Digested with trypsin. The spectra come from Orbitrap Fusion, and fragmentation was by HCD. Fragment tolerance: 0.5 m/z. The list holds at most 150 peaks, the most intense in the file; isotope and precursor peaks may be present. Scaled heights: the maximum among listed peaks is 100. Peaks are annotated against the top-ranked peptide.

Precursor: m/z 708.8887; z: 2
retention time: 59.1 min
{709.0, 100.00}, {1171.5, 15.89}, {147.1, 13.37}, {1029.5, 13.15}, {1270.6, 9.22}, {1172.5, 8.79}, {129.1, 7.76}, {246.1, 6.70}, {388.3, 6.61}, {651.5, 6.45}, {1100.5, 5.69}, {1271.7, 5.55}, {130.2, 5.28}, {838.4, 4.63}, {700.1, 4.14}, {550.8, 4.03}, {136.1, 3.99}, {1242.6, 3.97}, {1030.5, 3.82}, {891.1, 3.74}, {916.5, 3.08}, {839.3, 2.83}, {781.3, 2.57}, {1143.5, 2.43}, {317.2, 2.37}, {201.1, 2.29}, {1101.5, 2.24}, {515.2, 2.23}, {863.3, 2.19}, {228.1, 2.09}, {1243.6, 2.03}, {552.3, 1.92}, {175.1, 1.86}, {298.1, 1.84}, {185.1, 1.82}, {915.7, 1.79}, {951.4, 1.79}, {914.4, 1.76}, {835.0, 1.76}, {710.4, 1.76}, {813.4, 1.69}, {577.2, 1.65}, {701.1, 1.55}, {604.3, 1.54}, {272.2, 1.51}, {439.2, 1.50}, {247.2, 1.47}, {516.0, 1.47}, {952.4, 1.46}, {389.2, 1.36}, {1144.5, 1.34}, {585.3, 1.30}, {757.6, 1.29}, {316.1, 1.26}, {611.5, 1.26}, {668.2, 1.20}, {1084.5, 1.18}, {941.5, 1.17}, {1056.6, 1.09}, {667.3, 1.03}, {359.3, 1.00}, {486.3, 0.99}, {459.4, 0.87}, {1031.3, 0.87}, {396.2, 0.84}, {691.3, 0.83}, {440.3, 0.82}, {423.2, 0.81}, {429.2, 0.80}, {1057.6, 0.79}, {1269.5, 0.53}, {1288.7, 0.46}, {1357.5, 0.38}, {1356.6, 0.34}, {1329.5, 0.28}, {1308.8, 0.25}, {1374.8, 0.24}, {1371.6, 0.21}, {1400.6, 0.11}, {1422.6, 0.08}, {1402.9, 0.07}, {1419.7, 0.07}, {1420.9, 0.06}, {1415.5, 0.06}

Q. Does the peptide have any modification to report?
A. No modifications to list.

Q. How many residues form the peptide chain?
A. 13 amino acid residues.

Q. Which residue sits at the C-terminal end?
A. Lysine (K).

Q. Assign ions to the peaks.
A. y1 +K (147.1) | y2 +V (246.1) | y3 +A (317.2) | y4 +A (388.3) | y6 +TD (604.3) | y7^2 +L (359.3) | y12^2 (651.5) | b3 +DSI (316.1) | b4 +I (429.2) | b5 +R (585.3) | b7 +DL (813.4) | b8 +T (914.4) | b9 +D (1029.5) | b9^2 (515.2) | b10 +A (1100.5) | b10^2 (550.8) | b11 +A (1171.5) | b12 +V (1270.6) | y1-H2O (129.1) | y2-H2O (228.1) | y10-NH3 (1084.5) | b2-H2O (185.1) | b3-H2O (298.1) | a2 (175.1) | a11 (1143.5) | a12 (1242.6) | p-H2O^2 (700.1) | y4 iso1 (389.2) | b9 iso1 (1030.5) | b10 iso1 (1101.5) | b11 iso1 (1172.5) | b12 iso1 (1271.7)

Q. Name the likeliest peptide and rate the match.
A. DSIIRDLTDAAVK
Confidence: confident, 99%

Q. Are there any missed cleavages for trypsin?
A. Missed after R5; count 1.

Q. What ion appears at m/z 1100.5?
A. m/z 1100.5 is labelled b10, which refers to the first 10 residues (DSIIRDLTDA), charge 1+.